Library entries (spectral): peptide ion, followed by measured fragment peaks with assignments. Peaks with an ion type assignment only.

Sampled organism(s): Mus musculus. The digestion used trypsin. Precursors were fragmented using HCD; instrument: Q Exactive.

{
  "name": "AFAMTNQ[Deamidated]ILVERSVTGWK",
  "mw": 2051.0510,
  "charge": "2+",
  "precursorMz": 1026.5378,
  "peak_mz": [147.113, 159.092, 191.118, 219.113, 290.151, 333.193, 390.215, 421.193, 491.265, 522.238, 590.323, 677.365, 748.300, 765.331, 816.437, 833.465, 878.409, 881.965, 908.972, 917.486, 944.498, 962.509, 991.511, 1017.532, 1018.021, 1061.579, 1174.659, 1287.752, 1375.711, 1416.784, 1530.829, 1561.809, 1614.836, 1631.891, 1662.859, 1719.890, 1762.933, 1905.960],
  "height": [39, 40, 37, 49, 100, 29, 62, 9, 69, 6, 9, 8, 16, 23, 31, 37, 18, 38, 6, 51, 10, 55, 28, 44, 68, 62, 96, 55, 26, 26, 53, 29, 8, 42, 25, 26, 19, 18],
  "ion": ["y1", "W immonium", "a2", "b2", "b3", "y2", "y3", "b4", "y4", "b5", "y5", "y6", "b7-NH3", "b7", "y14++", "y7", "b8", "y15++", "y16-NH3++", "y16++", "y8-H2O", "y8", "b9", "p-H2O++", "p-NH3++", "y9", "y10", "y11", "b12", "y12", "y13", "b14", "y14-NH3", "y14", "b15", "b16", "y15", "b17"]
}
P(correct): 99%

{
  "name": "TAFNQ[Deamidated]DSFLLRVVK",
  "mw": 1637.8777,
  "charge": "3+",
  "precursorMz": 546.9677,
  "peak_mz": [120.081, 129.103, 130.086, 145.097, 147.113, 173.093, 191.118, 216.098, 219.113, 244.094, 246.181, 262.119, 359.121, 391.161, 481.316, 501.353, 538.826, 539.330, 603.351, 614.436, 651.857, 660.373, 724.896, 725.391, 727.515, 733.905, 769.425, 874.585, 961.629, 1076.656, 1205.694],
  "height": [100, 14, 12, 53, 15, 23, 15, 2, 5, 6, 4, 9, 2, 2, 6, 4, 3, 4, 7, 7, 6, 19, 2, 5, 7, 39, 7, 5, 9, 9, 6],
  "ion": ["F immonium", "y1-H2O", "y1-NH3", "a2", "y1", "b2", "int. AF-CO", "int. NQ[Deamidated]-CO", "int. AF", "int. NQ[Deamidated]", "y2", "int. FN", "int. NQ[Deamidated]D", "int. FNQ[Deamidated]", "y8++", "y4", "y9++", "y9++ 13C", "y10++", "y5", "y11-NH3++", "y11++", "y12-H2O++", "y12-NH3++", "y6", "y12++", "y13++", "y7", "y8", "y9", "y10"]
}
P(correct): 99%